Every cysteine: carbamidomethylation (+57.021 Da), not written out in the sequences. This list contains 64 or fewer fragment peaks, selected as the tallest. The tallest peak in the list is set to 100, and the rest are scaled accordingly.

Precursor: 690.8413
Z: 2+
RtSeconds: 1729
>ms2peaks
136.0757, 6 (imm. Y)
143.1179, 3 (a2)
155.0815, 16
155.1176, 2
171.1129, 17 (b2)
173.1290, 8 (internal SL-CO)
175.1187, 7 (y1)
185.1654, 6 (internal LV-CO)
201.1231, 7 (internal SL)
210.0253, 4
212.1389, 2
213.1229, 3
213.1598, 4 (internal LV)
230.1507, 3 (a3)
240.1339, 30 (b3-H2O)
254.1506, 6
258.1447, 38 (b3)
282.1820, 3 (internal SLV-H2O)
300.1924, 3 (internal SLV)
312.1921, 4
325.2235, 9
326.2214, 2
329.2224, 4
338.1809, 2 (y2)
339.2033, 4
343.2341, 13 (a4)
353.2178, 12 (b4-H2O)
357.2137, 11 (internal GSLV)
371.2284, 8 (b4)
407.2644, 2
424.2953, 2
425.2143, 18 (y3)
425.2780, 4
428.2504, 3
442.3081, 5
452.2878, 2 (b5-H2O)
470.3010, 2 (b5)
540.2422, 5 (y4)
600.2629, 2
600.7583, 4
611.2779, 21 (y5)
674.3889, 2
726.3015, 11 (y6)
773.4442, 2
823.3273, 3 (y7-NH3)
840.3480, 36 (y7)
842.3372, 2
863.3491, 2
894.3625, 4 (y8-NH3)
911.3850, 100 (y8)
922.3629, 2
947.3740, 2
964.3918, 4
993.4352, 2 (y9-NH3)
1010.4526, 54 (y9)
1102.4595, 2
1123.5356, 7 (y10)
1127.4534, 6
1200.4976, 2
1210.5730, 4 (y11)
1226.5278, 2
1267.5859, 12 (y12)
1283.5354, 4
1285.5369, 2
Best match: IGSLVANDADSYR
ID confidence: 99%
PTMs: none | Chemical formula: C58H93N17O22 | Mass error: -0.0 ppm | Share of listed intensity explained: 80% | Bond coverage: 12 of 12 | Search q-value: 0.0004 | Source protein: Ubiquinone/menaquinone biosynthesis C-methyltransferase UbiE (ubiE, P0A888) | Residues: 194-206 | Organism: Escherichia coli | Order not shown by the fragments: none

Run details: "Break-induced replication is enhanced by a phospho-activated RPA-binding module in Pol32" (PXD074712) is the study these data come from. Species listed for the study: Escherichia coli and Saccharomyces cerevisiae. Recorded for this sample: material: recombinant Trx-Pol32 RBM (aa 248-264) fusion protein expressed in E. coli; treatment: in vitro kinase reaction with TAP-tagged Cka2. Protein cleavage by trypsin. Fragmentation was carried out by HCD, with Orbitrap Exploris 480 as the instrument.